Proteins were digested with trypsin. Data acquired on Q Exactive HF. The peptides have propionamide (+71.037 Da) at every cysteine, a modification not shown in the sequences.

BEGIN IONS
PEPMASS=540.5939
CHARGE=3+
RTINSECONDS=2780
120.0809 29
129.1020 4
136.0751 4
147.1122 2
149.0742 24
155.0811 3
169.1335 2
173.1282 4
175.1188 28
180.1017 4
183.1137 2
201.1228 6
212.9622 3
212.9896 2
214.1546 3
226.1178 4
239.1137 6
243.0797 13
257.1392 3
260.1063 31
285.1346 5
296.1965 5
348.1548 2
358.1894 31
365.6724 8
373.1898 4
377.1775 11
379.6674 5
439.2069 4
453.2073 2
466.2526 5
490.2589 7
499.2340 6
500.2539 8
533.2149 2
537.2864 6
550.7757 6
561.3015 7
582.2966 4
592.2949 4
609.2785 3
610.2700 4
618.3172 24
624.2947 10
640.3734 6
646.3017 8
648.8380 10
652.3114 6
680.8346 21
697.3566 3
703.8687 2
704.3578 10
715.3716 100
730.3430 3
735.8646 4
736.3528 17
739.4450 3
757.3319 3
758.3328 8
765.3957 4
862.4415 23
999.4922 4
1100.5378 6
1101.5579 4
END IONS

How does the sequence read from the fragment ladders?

The precursor has m/z 540.5939 and charge 3+, which gives a neutral mass of 1618.760 Da.

Reading from the C-terminal end, the y series starts at water plus a proton (19.018):
y1 175.1188: +156.1010 = R
y3 377.1775: +202.0587 = a gap consistent with A + M, or D + S
y4 490.2589: +113.0814 = L/I
y5 561.3015: +71.0426 = A
y6 618.3172: +57.0157 = G
y7 715.3716: +97.0544 = P
y8 862.4415: +147.0699 = F
y9 999.4922: +137.0507 = H
y10 1100.5378: +101.0456 = T
Gap from the last y ion to MH+: 519.23 = a stretch that the mass alone does not identify

The b-ion series, read from the N-terminus, with a start of 1.007 (one proton):
b2 260.1063: +259.0990 = a gap consistent with M + Q
b3 373.1898: +113.0835 = L/I
b 758.3328: +385.1430 = a stretch that the mass alone does not identify

Between the cleavages of b 373.1898 and y 1100.5378, by the precursor mass: 147.05 = M(+15.99)

From these steps alone: {259.0990}LM[+15.9949]THFPGAL{202.0587}R. L stands for leucine or isoleucine, which have the same mass.

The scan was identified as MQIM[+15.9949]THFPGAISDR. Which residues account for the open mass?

- MQ: calculated 259.099, observed 259.0990
- SD: calculated 202.059, observed 202.0587
Whole peptide: calculated 1618.760 Da, measured 1618.760.

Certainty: confident
Ions assigned:
mz,ion
175.12,y1
377.18,y3
490.26,y4
561.30,y5
618.32,y6
715.37,y7
358.19,y7^2
862.44,y8
999.49,y9
500.25,y9^2
1100.54,y10
550.78,y10^2
624.29,y11^2
680.83,y12^2
260.11,b2
373.19,b3
758.33,b6
379.67,b6^2
453.21,b7^2
697.36,y7-H2O
592.29,y11-CH4SO^2
648.84,y12-CH4SO^2
735.86,y13-H2O^2
736.35,y13-NH3^2
243.08,b2-NH3
155.08,internal PG
173.13,internal IS-CO
183.11,internal IS-H2O
201.12,internal IS
226.12,internal PGA
239.11,internal TH
257.14,internal HF-CO
285.13,internal HF
439.21,internal HFPG
499.23,internal IM[+15.9949]TH
533.21,internal M[+15.9949]THF
120.08,imm. F